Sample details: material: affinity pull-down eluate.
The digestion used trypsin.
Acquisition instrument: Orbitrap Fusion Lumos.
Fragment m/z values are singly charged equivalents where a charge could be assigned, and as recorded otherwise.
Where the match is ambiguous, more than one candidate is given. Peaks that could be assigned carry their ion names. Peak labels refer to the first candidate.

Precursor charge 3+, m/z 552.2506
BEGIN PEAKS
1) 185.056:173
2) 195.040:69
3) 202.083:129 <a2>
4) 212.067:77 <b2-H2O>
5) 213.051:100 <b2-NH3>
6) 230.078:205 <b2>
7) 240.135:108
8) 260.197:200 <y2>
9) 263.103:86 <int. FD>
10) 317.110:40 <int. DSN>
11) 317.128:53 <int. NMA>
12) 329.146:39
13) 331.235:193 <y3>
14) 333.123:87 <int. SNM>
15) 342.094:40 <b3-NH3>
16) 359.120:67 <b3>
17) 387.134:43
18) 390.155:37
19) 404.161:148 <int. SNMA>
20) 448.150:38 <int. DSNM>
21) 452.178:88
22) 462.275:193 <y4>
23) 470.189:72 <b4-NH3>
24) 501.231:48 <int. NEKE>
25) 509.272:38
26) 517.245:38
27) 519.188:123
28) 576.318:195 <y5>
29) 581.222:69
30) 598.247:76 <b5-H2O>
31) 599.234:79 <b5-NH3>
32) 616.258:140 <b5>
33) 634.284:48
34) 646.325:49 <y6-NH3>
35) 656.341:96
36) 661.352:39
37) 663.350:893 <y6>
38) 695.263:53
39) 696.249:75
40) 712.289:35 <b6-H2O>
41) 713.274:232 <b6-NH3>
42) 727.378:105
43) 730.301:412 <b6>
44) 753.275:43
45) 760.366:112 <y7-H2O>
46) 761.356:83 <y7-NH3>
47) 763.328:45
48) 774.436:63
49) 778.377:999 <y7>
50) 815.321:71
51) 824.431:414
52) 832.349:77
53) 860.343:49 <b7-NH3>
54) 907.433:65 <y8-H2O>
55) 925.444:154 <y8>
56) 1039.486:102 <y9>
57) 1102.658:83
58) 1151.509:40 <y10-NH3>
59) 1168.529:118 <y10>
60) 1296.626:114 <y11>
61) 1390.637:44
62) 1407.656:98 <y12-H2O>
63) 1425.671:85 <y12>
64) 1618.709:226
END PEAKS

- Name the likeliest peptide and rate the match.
  DNEKENFDSNMAIK (firm)

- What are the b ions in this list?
  b2, b3, b5 and b6.

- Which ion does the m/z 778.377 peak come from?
  The peak at m/z 778.377 belongs to y7, i.e. the last 7 residues (DSNMAIK), charge 1+.

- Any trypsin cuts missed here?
  1, after K4.

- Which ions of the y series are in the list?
  y2, y3, y4, y5, y6, y7, y8, y9, y10, y11 and y12.